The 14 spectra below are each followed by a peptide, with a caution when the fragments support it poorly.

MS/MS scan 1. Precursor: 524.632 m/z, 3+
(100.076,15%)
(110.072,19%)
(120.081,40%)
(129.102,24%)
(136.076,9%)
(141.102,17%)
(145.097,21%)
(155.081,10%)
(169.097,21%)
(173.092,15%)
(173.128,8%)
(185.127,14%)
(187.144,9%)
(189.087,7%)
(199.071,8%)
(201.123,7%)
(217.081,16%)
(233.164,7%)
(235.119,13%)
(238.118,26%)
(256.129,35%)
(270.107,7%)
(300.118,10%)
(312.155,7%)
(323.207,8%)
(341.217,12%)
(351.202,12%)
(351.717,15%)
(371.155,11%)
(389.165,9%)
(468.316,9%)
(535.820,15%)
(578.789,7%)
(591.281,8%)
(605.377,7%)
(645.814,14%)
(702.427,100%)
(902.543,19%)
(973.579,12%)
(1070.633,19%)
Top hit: ATDTLPASIPHVIAR(+10) (0.99)
Mods: a heavy SILAC label on R15
Annotation: 110.07 = imm H, 141.10 = int(PA-CO), 145.10 = a2, 155.08 = b2-H2O, 169.10 = int(PA), 173.09 = b2, 173.13 = int(SI-CO), 185.13 = y1, 189.09 = int(TD-CO), 199.07 = int(TD-H2O), 201.12 = int(SI), 217.08 = int(TD), 235.12 = int(PH), 238.12 = int(PAS-H2O), 256.13 = int(PAS), 270.11 = b3-H2O, 351.72 = y6++, 371.16 = b4-H2O, 389.17 = b4, 468.32 = y4, 535.82 = y10++, 605.38 = y5, 702.43 = y6, 902.54 = y8, 973.58 = y9, 1070.63 = y10

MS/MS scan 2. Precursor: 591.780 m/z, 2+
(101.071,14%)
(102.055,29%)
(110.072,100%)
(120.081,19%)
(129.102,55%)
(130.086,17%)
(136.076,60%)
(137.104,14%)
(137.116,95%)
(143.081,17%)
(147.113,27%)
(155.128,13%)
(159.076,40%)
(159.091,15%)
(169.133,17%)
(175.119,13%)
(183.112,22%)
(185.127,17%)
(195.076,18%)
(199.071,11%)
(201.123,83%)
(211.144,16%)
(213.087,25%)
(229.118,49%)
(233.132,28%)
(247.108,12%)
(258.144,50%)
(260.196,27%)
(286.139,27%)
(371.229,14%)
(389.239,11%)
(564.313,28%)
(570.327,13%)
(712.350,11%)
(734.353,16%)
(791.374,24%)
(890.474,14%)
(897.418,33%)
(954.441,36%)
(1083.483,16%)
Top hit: VEYSE(cam)EELK (0.35); else VEYSEE(cam)ELK (0.35); else none of these (0.30)
Annotation (top candidate): 102.06 = imm E, 129.10 = y1-H2O, 130.09 = y1-NH3, 136.08 = imm Y, 147.11 = y1, 201.12 = a2, 229.12 = b2, 260.20 = y2, 371.23 = y3-H2O, 389.24 = y3, 791.37 = y6, 954.44 = y7, 1083.48 = y8

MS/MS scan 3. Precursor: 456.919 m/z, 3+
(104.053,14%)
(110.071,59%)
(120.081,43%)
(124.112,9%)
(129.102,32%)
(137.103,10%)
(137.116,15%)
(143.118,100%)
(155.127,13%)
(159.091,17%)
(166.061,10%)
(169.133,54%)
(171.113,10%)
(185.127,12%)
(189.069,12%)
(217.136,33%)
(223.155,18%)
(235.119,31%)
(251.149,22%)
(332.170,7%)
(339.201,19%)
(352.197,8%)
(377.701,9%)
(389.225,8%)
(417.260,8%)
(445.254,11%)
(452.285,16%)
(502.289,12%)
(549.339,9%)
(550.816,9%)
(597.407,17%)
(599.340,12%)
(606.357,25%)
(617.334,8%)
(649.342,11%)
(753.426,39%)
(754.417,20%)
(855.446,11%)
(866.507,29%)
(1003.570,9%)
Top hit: IMGVLTHLDSFK(+8) (0.80); else none of these (0.20)
Annotation: 104.05 = imm M, 110.07 = imm H, 120.08 = imm F, 137.12 = y1-H2O, 155.13 = y1, 217.14 = a2, 352.20 = int(LTH), 377.70 = y6++, 389.23 = y3, 617.33 = y5, 855.45 = y7

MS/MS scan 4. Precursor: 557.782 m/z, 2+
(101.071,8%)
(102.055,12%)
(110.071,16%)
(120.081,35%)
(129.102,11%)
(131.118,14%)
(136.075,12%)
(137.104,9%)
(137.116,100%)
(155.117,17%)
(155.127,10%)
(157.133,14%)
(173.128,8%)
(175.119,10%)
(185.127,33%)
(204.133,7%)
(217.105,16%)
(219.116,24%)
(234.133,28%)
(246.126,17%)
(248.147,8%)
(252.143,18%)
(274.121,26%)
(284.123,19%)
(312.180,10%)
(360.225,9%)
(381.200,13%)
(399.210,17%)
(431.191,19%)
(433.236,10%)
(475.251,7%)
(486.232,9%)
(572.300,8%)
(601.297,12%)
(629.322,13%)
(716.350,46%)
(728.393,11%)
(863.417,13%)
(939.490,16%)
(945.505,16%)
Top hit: DK(+8)FPGEFMK(+8) (0.99)
Mods: a heavy SILAC label on K2 and a heavy SILAC label on K9
Annotation: 102.06 = imm E, 120.08 = imm F, 137.12 = y1-H2O, 155.13 = y1, 234.13 = b2-H2O, 252.14 = b2, 284.12 = int(PGE), 381.20 = b3-H2O, 399.21 = b3, 431.19 = int(FPGE), 433.24 = y3, 716.35 = y6, 863.42 = y7

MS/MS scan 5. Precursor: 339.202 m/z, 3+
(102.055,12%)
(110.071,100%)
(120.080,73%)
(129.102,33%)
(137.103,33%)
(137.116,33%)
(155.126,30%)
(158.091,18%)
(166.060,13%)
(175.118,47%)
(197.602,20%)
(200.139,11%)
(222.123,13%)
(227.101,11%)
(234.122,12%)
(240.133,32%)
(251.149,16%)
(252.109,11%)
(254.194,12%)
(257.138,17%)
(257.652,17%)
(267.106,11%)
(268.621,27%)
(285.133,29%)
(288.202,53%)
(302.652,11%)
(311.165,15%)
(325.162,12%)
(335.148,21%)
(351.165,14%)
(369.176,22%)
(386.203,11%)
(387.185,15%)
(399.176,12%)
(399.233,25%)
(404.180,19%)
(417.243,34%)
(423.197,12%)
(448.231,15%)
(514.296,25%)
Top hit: LHFHNLVK(+8) (0.35); else none of these (0.65)
Annotation: 110.07 = imm H, 120.08 = imm F, 137.12 = y1-H2O, 155.13 = y1, 251.15 = b2, 254.19 = y2, 325.16 = b5++, 399.18 = int(FHN)

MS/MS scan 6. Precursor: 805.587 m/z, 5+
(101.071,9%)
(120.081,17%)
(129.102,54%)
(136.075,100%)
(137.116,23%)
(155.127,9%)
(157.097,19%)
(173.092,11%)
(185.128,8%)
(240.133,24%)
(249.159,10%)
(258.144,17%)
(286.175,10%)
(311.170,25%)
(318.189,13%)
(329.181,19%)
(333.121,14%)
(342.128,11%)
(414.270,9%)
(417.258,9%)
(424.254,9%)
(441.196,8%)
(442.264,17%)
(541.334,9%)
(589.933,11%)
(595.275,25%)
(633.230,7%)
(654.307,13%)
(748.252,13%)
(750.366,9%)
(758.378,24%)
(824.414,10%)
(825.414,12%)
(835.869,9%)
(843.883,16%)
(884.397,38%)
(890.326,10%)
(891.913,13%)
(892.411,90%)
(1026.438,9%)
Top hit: GVTALVSDAIHNDLQDDSLYLPPC(cam)YDDAAK(+8)PEDVYK(+8) (0.90)
Mods: carbamidomethylation on C24, a heavy SILAC label on K30 and a heavy SILAC label on K36
Annotation: 101.07 = imm Q, 129.10 = a2, 136.08 = imm Y, 137.12 = y1-H2O, 155.13 = y1, 157.10 = b2, 173.09 = int(TA), 185.13 = int(AL), 240.13 = b3-H2O, 258.14 = b3, 286.18 = int(TAL), 311.17 = b4-H2O, 318.19 = y2, 329.18 = b4, 342.13 = int(PED), 414.27 = a5, 417.26 = y3, 424.25 = b5-H2O, 441.20 = int(PEDV), 442.26 = b5, 541.33 = b6, 595.28 = y15+++, 633.23 = int(PPC(cam)YD), 758.38 = y6, 825.41 = b16++, 843.88 = y14++, 892.41 = y15++

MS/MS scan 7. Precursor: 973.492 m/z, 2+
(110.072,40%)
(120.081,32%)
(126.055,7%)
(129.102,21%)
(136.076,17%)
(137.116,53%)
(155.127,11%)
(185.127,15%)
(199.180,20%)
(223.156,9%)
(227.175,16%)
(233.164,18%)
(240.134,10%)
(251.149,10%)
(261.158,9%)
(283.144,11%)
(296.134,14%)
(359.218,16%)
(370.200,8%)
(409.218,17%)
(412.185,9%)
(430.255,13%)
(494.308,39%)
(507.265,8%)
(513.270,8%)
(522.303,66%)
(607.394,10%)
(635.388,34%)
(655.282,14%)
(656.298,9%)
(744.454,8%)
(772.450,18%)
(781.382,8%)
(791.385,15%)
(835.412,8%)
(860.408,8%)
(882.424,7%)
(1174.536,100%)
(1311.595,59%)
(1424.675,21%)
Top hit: IISAHIHPVC(cam)SLC(cam)WSR(+10) (0.90)
Mods: carbamidomethylation on C10, carbamidomethylation on C13 and a heavy SILAC label on R16
Annotation: 110.07 = imm H, 185.13 = y1, 199.18 = a2, 223.16 = int(HI-CO), 227.18 = b2, 251.15 = int(HI), 296.13 = int(SAH), 409.22 = int(ISAH), 494.31 = a5, 522.30 = b5, 607.39 = a6, 635.39 = b6, 656.30 = y10++, 744.45 = a7, 772.45 = b7, 860.41 = y14++, 1174.54 = y9, 1311.60 = y10, 1424.68 = y11

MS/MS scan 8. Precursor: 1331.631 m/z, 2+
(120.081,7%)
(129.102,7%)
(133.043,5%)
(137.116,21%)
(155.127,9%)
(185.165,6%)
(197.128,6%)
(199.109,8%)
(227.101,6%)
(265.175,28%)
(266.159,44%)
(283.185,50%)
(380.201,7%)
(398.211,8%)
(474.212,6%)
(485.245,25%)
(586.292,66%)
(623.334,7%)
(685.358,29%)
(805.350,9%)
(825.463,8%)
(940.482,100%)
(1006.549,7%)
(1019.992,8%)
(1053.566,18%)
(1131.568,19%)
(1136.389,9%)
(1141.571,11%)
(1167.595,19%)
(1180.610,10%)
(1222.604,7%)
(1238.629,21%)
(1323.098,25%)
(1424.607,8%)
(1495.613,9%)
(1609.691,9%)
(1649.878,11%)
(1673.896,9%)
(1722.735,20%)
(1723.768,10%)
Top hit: LVC(cam)SGENDNHGQIANLPSAVTSDQK(+8) (0.90)
Mods: carbamidomethylation on C3 and a heavy SILAC label on K25
Annotation: 133.04 = imm C(cam), 137.12 = y1-H2O, 155.13 = y1, 185.17 = a2, 265.18 = y2-H2O, 266.16 = y2-NH3, 283.19 = y2, 380.20 = y3-H2O, 398.21 = y3, 485.25 = y4, 586.29 = y5, 685.36 = y6, 805.35 = b15++, 940.48 = y9, 1053.57 = y10, 1167.60 = y11, 1238.63 = y12, 1323.10 = prec-NH3++, 1424.61 = b13, 1609.69 = b15, 1673.90 = y16

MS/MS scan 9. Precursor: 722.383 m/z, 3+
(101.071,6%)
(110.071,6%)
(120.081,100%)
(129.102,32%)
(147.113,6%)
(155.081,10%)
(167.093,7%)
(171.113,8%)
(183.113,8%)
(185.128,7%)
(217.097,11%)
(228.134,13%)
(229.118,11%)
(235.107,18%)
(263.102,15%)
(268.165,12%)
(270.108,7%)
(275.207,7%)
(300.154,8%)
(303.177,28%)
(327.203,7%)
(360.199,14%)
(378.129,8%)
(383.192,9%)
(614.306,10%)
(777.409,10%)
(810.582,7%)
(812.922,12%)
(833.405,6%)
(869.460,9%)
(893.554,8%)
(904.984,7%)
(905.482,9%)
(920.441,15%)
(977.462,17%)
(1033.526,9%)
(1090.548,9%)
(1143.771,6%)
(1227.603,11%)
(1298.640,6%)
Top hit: GAVEALAAALAH(cam)ISGATSVDQR (0.55); else GAVEALAAALAHISGATSVD(cam)QR (0.15); else none of these (0.30)
Annotation (top candidate): 101.07 = a2, 110.07 = imm H, 228.13 = b3, 300.15 = int(AVE), 303.18 = y2, 327.20 = int(ALAA), 614.31 = y11++, 777.41 = y15++, 812.92 = y16++, 833.41 = y8, 869.46 = y17++, 904.98 = y18++, 905.48 = y18++ iso1, 920.44 = y9, 1033.53 = y10, 1227.60 = y11, 1298.64 = y12

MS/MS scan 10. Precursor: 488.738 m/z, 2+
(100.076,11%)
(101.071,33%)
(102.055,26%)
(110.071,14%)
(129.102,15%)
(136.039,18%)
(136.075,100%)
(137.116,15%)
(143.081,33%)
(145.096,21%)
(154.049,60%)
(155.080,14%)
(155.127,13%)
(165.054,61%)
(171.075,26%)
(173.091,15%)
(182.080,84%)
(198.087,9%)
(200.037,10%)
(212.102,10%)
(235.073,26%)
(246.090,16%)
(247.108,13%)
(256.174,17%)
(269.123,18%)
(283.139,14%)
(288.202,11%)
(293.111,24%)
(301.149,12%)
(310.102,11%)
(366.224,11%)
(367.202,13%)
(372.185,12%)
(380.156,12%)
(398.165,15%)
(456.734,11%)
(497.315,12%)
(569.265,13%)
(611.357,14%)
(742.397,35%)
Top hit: SM(ox)MNLQTK(+8) (0.99)
Mods: oxidation on M2 and a heavy SILAC label on K8
Annotation: 101.07 = imm Q, 137.12 = y1-H2O, 155.13 = y1, 171.08 = b2-CH4SO, 235.07 = b2, 256.17 = y2, 366.22 = y3-H2O, 367.20 = y3-NH3, 456.73 = prec-CH4SO++, 497.32 = y4, 611.36 = y5, 742.40 = y6

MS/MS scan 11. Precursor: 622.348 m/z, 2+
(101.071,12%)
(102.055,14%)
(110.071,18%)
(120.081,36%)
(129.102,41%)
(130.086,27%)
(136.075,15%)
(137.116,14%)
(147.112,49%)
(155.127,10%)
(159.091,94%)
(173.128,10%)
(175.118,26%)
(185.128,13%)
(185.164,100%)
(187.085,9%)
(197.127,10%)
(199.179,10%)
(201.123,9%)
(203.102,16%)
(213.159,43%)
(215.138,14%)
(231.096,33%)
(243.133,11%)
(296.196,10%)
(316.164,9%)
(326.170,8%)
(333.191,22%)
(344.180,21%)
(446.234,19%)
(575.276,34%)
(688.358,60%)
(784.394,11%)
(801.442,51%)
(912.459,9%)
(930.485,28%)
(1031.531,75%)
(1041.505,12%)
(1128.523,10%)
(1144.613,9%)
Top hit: VLTELLEQE(me)R (0.85); else none of these (0.15)
Mods: methylation on E9
Annotation: 101.07 = imm Q, 102.06 = imm E, 175.12 = y1, 185.16 = a2, 197.13 = int(LT-H2O), 203.10 = int(TE-CO), 213.16 = b2, 215.14 = int(LT), 231.10 = int(TE), 243.13 = int(EL), 296.20 = b3-H2O, 326.17 = int(LTE-H2O), 344.18 = int(LTE), 446.23 = y3, 575.28 = y4, 688.36 = y5, 801.44 = y6, 930.49 = y7, 1031.53 = y8, 1144.61 = y9

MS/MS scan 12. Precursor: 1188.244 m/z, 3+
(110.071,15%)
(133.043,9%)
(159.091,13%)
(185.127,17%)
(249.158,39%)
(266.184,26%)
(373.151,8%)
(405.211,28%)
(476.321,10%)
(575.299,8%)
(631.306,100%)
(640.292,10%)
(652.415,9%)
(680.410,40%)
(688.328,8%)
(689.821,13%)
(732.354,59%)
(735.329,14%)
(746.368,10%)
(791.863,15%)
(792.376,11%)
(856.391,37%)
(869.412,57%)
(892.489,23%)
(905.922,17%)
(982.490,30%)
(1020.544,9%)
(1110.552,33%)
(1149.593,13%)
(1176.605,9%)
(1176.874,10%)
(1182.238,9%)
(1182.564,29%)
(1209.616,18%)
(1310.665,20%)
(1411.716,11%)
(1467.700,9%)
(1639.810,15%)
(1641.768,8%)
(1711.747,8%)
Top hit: VR(+10)PLGFPDQEC(cam)C(cam)IEVINNTTVQLHTPEGYR(+10) (0.99)
Mods: a heavy SILAC label on R2, carbamidomethylation on C11, carbamidomethylation on C12 and a heavy SILAC label on R30
Annotation: 110.07 = imm H, 133.04 = imm C(cam), 185.13 = y1, 249.16 = b2-NH3, 266.18 = b2, 405.21 = y3, 476.32 = b4, 575.30 = b10++, 631.31 = y5, 652.42 = a6, 680.41 = b6, 732.35 = y6, 735.33 = b12++, 791.86 = b13++, 856.39 = b14++, 869.41 = y7, 892.49 = b8, 905.92 = b15++, 982.49 = y8, 1020.54 = b9, 1110.55 = y9, 1149.59 = b10, 1182.24 = prec-H2O+++, 1182.56 = prec-NH3+++, 1209.62 = y10, 1310.67 = y11, 1411.72 = y12, 1639.81 = y14

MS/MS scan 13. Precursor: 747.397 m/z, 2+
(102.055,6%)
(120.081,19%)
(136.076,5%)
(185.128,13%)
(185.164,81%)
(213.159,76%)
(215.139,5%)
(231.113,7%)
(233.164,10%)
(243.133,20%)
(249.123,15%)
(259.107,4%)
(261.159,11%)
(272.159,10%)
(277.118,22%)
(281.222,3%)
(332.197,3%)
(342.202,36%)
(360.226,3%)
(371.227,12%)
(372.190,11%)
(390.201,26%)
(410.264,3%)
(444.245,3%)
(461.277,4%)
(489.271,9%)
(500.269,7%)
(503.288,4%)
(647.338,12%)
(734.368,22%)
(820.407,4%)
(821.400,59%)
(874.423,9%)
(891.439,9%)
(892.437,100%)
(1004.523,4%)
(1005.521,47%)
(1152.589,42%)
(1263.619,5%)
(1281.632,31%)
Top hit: VLEFLASSFEVSR(+10) (0.99)
Mods: a heavy SILAC label on R13
Annotation: 102.06 = imm E, 120.08 = imm F, 185.13 = y1, 185.16 = a2, 213.16 = b2, 215.14 = int(LE-CO), 233.16 = int(FL-CO), 243.13 = int(LE), 249.12 = int(EF-CO), 259.11 = int(EF-H2O), 261.16 = int(FL), 272.16 = y2, 277.12 = int(EF), 332.20 = int(FLA), 342.20 = b3, 371.23 = y3, 372.19 = int(LEF-H2O), 390.20 = int(LEF), 461.28 = a4, 489.27 = b4, 500.27 = y4, 503.29 = int(LEFL), 647.34 = y5, 734.37 = y6, 821.40 = y7, 874.42 = y8-H2O, 892.44 = y8, 1005.52 = y9, 1152.59 = y10, 1263.62 = y11-H2O, 1281.63 = y11

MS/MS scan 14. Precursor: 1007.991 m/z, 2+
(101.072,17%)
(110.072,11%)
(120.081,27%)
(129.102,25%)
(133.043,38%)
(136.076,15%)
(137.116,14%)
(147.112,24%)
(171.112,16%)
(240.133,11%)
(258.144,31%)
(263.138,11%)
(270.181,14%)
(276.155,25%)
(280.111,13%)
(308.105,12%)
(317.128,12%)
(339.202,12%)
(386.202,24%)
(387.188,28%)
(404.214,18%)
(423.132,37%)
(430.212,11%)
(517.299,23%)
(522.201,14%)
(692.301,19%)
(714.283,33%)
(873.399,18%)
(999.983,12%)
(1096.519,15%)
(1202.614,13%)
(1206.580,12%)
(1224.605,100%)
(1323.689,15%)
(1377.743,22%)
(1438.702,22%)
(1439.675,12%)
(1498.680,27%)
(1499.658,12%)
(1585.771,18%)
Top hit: unassigned

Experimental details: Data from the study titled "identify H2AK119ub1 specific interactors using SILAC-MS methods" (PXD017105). The specimen is from Homo sapiens. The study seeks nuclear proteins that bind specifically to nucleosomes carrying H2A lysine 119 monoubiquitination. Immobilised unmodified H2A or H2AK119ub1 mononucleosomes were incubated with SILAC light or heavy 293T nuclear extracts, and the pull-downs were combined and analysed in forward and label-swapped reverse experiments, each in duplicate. Conditions of this sample: strain: HEK293T; material: nuclear extract pull-down; extract: mononucleosome pull-down, in-gel digest; bait: H2AK119ub1 mononucleosome and unmodified H2A mononucleosome mixed. The peptides result from digestion with trypsin. Acquisition: HCD on Q Exactive.